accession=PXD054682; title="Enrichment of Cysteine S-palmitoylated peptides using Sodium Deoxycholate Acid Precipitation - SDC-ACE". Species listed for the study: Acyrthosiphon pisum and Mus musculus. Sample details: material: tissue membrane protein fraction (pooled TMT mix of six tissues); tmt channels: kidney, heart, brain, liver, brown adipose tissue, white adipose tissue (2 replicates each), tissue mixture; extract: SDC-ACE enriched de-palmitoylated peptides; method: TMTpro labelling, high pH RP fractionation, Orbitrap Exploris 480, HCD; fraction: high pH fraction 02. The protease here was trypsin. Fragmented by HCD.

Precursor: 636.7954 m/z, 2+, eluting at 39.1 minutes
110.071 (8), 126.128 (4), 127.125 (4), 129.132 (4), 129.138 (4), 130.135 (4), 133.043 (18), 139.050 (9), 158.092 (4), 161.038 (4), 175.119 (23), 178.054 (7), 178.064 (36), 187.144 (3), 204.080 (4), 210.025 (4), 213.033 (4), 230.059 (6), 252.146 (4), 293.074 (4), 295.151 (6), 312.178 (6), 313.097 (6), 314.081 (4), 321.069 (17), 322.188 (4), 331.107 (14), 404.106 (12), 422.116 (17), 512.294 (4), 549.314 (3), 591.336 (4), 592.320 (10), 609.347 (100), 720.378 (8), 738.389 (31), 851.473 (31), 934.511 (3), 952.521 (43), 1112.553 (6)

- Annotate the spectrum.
  m/z 175.119: y1 +R
m/z 312.178: y2 +H
m/z 512.294: y4 +SL
m/z 609.347: y5 +P
m/z 738.389: y6 +E
m/z 851.473: y7 +L
m/z 952.521: y8 +T
m/z 1112.553: y9 +C[Carbamidomethyl]
m/z 321.069: b2 +C[Carbamidomethyl]C[Carbamidomethyl]
m/z 422.116: b3 +T
m/z 158.092: y1-NH3
m/z 295.151: y2-NH3
m/z 591.336: y5-H2O
m/z 592.320: y5-NH3
m/z 720.378: y6-H2O
m/z 934.511: y8-H2O
m/z 404.106: b3-H2O
m/z 133.043: a1
m/z 293.074: a2
m/z 110.071: imm H

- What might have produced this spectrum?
  C[Carbamidomethyl]C[Carbamidomethyl]TLEPSLHR (confidence 99%)

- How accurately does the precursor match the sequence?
  Using the theoretical m/z of 636.7948, one obtains an error of +0.9 ppm.

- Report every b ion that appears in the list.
  b2 and b3.